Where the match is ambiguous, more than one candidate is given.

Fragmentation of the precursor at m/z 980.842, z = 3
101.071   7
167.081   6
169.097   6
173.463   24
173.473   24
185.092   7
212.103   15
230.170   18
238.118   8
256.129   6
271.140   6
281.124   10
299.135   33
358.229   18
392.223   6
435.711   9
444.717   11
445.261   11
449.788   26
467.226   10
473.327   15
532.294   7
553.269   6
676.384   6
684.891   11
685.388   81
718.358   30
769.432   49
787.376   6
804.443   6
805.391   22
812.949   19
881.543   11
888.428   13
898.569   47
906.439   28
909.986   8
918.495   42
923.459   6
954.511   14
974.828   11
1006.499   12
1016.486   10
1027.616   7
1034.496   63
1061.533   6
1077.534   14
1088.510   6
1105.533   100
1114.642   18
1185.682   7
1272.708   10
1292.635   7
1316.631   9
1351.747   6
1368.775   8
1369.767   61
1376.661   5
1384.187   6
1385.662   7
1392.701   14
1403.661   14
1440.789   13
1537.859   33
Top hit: [TMT6plex]-QSSGESTQAPNSPAPSASQ[Deamidated]PATRPK[TMT6plex]
Confidence: near certain
Modified residues: a TMT 6/10/11-plex tag on the N-terminus, deamidation on Q19 and a TMT 6/10/11-plex tag on K25
Chemical formula: C117[13C]8H204N34[15N]2O45
Share of listed intensity explained: 83%
Bonds covered: 17 of 24
Protein: Translation initiation factor 4B-like protein (CTHT_0026950, G0S6U9)
Residues: 284-308
Precursor neutral mass: 2939.504 Da
Stretches of unproven order: G4-E5, P10-N11, P13-A14, P20-R23, P24-K25
Peak annotations: 1105.533 -> b9, 685.388 -> y11++, 1034.496 -> b8, 1369.767 -> y11, 769.432 -> y13++, 898.569 -> y6, 918.495 -> y16++, 299.135 -> internal PNS, 1537.859 -> y13, 718.358 -> b5, 906.439 -> b7, 449.788 -> y6++, 805.391 -> b6, 812.949 -> y14++, 1114.642 -> y8, 230.170 -> intact tag, 358.229 -> b1, 212.103 -> internal PN, 473.327 -> y2, 1403.661 -> b12, 1077.534 -> a9, 888.428 -> b7-H2O, 1006.499 -> a8, 881.543 -> y6-NH3, 445.261 -> b2, 1016.486 -> b8-H2O, 281.124 -> internal PNS-H2O, 1272.708 -> y10, 467.226 -> internal PNSPA, 1316.631 -> b11, 909.986 -> y16-NH3++, 238.118 -> internal SPA-H2O, 185.092 -> internal SP, 532.294 -> b3, 1185.682 -> y9, 101.071 -> immonium Q, 1027.616 -> y7, 1385.662 -> b12-H2O, 676.384 -> y11-H2O++, 1088.510 -> b9-NH3, 256.129 -> internal SPA, 169.097 -> internal AP, 1351.747 -> y11-H2O, 787.376 -> b6-H2O, 167.081 -> internal SP-H2O

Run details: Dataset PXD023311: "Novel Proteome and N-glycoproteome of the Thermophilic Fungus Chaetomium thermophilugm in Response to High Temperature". The sample was taken from Thermochaetoides thermophila. Proteins were digested with trypsin. Recorded with HCD fragmentation (instrument: Q Exactive Plus).